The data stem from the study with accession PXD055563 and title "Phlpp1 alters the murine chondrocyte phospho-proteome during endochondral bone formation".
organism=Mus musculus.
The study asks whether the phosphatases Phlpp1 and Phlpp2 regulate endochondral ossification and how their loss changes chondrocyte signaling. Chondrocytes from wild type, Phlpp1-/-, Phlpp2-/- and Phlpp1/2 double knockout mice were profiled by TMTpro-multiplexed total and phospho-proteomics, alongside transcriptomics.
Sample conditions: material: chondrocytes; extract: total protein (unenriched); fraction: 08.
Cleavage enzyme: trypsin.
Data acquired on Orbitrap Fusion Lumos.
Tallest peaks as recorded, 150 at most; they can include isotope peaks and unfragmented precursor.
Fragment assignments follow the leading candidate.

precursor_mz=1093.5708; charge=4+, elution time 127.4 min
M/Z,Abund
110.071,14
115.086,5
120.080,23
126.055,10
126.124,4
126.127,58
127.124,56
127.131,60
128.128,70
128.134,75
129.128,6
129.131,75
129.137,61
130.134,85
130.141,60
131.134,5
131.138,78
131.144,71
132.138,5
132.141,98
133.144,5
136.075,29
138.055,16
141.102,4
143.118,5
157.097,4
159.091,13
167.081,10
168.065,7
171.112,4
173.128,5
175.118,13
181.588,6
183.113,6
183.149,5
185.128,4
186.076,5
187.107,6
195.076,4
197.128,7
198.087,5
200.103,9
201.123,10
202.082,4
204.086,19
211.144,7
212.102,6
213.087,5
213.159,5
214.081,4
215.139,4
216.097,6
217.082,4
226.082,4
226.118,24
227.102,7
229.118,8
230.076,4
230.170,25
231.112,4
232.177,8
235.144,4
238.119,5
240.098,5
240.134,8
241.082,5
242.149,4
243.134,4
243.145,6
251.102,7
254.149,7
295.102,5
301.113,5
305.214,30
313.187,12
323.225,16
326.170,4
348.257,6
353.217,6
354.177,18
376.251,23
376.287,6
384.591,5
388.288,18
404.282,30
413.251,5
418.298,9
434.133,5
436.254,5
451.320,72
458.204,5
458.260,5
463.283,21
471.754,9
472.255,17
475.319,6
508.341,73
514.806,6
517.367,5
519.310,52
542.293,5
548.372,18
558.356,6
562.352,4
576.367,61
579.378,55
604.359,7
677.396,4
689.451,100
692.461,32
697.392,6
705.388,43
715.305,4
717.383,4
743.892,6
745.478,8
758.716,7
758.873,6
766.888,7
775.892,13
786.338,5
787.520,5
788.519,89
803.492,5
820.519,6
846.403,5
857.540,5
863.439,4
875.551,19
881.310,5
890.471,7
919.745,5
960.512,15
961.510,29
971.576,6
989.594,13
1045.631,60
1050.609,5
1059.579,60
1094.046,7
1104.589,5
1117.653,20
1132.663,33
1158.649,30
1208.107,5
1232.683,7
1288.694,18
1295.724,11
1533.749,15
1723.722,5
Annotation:
mz,ion
451.320,y1
508.341,y2
579.378,y3
692.461,y4
820.519,y5
1045.631,y7
1132.663,y8
1295.724,y9
376.251,b1
463.283,b2
576.367,b3
689.451,b4
788.519,b5
875.551,b6
989.594,b7
1117.653,b8
562.352,y3-NH3
803.492,y5-NH3
514.806,y7-NH3++
558.356,b3-H2O
857.540,b6-H2O
971.576,b7-H2O
348.257,a1
548.372,a3
173.128,internal-SL-CO
183.113,internal-SL-H2O
185.128,internal-LA
187.107,internal-VS
200.103,internal-AQ
201.123,internal-SL
202.082,internal-SN
213.159,internal-LV
226.118,internal-PQ
242.149,internal-QL
251.102,internal-YS
313.187,internal-LAQ
354.177,internal-PQQ
136.075,immonium Y
305.214,cleaved tag
126.124,reporter
126.127,reporter
127.124,reporter
127.131,reporter
128.128,reporter
128.134,reporter
129.128,reporter
129.131,reporter
129.137,reporter
130.134,reporter
130.141,reporter
131.134,reporter
131.138,reporter
131.144,reporter
132.138,reporter
132.141,reporter
133.144,reporter
Likeliest peptide: [TMTpro]-ASLLVSNQNGNM[Oxidation]YTSSVYGSLASVLAQYSPQQLAGK[TMTpro]
Confidence: strong
Modifications: a TMTpro tag on the N-terminus, oxidation on M12 and a TMTpro tag on K36
Formula: C179[13C]14H310N46[15N]4O62S
Calculated mass: 4370.2713 Da
Mass error: -3.9 ppm
Cleavages seen: 16 of 35
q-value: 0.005
Protein match: Hydroxymethylglutaryl-CoA synthase, cytoplasmic (Hmgcs1, Q8JZK9)
Location: 333-368
Protein's organism: Mus musculus
Precursor neutral mass: 4370.254 Da
Order taken from the database: N9-Q27, P30-Q31